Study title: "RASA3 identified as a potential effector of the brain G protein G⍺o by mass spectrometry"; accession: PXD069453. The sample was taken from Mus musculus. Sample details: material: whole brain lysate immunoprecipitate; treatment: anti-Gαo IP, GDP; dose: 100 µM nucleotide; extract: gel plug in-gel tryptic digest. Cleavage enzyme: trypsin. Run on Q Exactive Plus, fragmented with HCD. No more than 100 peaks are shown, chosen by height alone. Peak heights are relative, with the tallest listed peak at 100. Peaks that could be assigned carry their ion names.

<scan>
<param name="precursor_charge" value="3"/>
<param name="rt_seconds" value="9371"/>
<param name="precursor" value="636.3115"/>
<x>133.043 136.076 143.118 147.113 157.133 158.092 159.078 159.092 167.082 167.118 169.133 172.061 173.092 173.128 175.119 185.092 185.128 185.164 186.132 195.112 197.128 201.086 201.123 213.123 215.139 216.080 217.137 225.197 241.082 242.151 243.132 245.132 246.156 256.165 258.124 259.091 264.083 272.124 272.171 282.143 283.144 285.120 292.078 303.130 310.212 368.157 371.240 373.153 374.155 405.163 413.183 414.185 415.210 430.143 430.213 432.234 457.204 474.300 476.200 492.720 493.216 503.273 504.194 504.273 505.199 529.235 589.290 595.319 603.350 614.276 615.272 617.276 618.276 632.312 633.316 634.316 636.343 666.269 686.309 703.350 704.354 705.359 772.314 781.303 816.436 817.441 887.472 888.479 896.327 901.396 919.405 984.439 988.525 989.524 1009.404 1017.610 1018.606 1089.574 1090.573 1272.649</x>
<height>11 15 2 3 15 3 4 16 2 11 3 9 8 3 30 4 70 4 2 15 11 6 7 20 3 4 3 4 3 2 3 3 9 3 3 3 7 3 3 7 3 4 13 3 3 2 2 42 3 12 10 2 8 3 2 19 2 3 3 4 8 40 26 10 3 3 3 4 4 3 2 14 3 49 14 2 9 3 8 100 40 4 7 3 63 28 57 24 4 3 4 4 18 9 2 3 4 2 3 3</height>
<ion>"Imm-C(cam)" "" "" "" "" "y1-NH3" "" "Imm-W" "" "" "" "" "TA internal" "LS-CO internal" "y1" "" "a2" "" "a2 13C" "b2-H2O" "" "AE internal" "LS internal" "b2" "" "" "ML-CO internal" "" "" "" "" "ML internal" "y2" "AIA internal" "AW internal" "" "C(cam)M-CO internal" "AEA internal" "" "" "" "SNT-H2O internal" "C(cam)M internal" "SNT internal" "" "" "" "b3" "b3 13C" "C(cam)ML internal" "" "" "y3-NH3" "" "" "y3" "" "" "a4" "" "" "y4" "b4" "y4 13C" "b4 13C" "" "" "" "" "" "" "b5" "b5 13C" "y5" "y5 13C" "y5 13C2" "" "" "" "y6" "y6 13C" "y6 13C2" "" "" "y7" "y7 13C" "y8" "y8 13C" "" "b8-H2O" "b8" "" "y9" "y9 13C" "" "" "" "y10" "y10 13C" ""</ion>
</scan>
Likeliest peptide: (ac)-AVC(cam)MLSNTTAIAEAWAR (highly likely, 90%)
Matched intensity: 79% | Neutral mass: 1905.913 Da